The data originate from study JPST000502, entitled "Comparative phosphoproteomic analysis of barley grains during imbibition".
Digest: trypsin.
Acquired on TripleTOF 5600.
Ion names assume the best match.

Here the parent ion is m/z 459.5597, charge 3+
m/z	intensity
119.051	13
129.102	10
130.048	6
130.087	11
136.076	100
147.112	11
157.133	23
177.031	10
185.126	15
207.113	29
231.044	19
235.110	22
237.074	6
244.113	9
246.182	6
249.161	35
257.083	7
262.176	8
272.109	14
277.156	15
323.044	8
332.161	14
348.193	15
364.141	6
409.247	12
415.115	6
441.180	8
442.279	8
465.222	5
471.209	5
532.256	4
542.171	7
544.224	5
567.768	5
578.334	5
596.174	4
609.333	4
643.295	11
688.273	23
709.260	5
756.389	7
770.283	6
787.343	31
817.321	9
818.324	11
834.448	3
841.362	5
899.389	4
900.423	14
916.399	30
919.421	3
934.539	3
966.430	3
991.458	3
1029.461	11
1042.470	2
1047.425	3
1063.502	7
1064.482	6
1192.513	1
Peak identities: 147.11 (y1+ +K) | 246.18 (y2+ +V) | 409.25 (y3+ +Y) | 817.32 (y4+ +C[Glutathione]) | 916.40 (y5+ +V) | 1029.46 (y6+ +I) | 185.13 (b2+ +LA) | 348.19 (b3+ +Y) | 129.10 (y1-H2O+) | 130.09 (y1-NH3+) | 157.13 (a2+) | 770.28 (internal-VC[Glutathione]YV) | 136.08 (Y immonium)
Leading candidate: LAYIVC[Glutathione]YVK
Reliability: probable, 90%
Calculated mass: 1375.6516 Da
Bonds covered: 7 of 8
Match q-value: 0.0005
Measured neutral mass: 1375.657 Da
Order not fixed by the main ion series: L1-A2